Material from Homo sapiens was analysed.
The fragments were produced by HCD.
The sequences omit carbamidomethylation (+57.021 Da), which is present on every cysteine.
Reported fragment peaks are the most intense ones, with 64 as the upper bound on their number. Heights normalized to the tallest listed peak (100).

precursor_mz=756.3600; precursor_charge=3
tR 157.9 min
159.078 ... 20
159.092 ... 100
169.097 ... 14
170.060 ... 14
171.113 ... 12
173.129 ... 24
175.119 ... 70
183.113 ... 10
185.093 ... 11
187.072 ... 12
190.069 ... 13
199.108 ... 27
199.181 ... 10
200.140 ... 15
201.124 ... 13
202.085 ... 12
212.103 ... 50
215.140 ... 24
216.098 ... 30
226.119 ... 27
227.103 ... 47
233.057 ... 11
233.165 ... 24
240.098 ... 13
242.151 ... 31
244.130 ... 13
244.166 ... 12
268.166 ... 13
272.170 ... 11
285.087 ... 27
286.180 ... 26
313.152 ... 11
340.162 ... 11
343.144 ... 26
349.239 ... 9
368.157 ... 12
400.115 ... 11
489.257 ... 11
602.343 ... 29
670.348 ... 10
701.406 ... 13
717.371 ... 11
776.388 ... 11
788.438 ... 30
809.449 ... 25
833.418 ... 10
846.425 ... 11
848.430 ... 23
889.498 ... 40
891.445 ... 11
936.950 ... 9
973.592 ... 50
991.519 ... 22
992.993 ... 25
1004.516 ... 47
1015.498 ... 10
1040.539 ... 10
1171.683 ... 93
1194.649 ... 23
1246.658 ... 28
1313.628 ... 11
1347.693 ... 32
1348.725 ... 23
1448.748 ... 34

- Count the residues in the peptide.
  20 amino acid residues.

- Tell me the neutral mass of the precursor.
  First m/z − 1.00728, then × 3: 2266.058 Da.

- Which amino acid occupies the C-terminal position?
  R, that is, arginine.

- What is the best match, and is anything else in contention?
  WDDSMALTTGGKDTSVLQWR (confidence 90%)

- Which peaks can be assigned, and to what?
  159.092 → imm. W
175.119 → y_1
216.098 → internal TGG
489.257 → y_3
602.343 → y_4
701.406 → y_5
788.438 → y_6
889.498 → y_7
1004.516 → y_8
1246.658 → y_11
1347.693 → y_12
1448.748 → y_13

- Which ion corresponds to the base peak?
  m/z 159.092 = imm. W; the immonium ion of tryptophan.

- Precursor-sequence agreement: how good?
  Error in ppm: -4.7 (calculated m/z 756.3636).

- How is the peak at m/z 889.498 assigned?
  m/z 889.498 is identified as y_7, representing the last 7 residues (TSVLQWR), charge 1+.